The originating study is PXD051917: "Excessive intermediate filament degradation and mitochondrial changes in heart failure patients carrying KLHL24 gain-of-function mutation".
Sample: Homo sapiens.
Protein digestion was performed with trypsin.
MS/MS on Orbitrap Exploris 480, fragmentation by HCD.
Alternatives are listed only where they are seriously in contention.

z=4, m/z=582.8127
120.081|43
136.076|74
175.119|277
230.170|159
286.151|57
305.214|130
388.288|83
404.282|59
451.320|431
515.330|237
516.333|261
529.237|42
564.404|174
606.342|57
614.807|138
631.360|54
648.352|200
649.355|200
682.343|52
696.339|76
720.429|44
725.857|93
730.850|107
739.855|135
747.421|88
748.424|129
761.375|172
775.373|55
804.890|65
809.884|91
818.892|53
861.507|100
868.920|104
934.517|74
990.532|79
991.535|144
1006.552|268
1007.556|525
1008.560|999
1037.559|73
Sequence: NREELGFRPEYSASQLK[+304.2071] 99%
Mods: a TMTpro tag on K17; Calculated monoisotopic mass: 2327.2194 Da; Mass error: +1.0 ppm; Cleavages seen: 8 of 16; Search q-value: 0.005; Protein: Poly [ADP-ribose] polymerase 1 (PARP1, P09874); Residues: 166-182; Organism: Homo sapiens; Precursor neutral mass: 2327.222 Da
Ions assigned:
ion	m/z
imm. F	120.08
imm. Y	136.08
cleaved tag	305.21
y1	451.32
b4	529.24
y2	564.40
b10^2+	614.81
b11^2+	696.34
b12-H2O^2+	730.85
b12^2+	739.86
b13^2+	775.37
b14-H2O^2+	809.88
b14^2+	818.89